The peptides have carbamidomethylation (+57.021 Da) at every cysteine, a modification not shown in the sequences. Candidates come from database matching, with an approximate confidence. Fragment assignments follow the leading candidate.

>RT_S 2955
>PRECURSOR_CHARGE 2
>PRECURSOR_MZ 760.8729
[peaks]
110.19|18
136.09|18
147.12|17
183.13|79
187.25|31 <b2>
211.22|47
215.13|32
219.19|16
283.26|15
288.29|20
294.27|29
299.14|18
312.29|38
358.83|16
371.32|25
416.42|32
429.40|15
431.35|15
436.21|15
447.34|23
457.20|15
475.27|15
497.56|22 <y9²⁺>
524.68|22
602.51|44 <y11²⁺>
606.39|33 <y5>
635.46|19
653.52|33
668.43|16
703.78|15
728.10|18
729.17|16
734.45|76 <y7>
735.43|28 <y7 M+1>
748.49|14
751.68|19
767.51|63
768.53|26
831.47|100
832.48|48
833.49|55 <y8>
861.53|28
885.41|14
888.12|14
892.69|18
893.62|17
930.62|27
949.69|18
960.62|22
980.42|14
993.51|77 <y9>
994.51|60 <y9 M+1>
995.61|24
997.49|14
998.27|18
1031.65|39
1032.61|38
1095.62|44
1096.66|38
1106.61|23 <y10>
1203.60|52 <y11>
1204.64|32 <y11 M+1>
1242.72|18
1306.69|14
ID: VSMPICVGATAMQR [high]
Molecular formula: C62H109N19O19S3
Monoisotopic mass: 1519.7309 Da
Precursor mass error: +0.2 ppm
Share of listed intensity explained: 28%
Backbone bonds with an ion: 7 of 13
Protein match: 2-Hydroxyacid oxidase 1 (HAO1, Q9UJM8)
Protein positions: 71-84
Precursor neutral mass: 1519.731 Da

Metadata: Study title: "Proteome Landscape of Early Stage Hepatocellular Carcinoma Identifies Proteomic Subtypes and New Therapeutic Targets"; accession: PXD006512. The sample was taken from Homo sapiens. Digestion of the proteins employed trypsin. Instrument: Orbitrap Fusion (fragmentation by HCD). Fragment masses are of low resolution, good to about 0.5 m/z.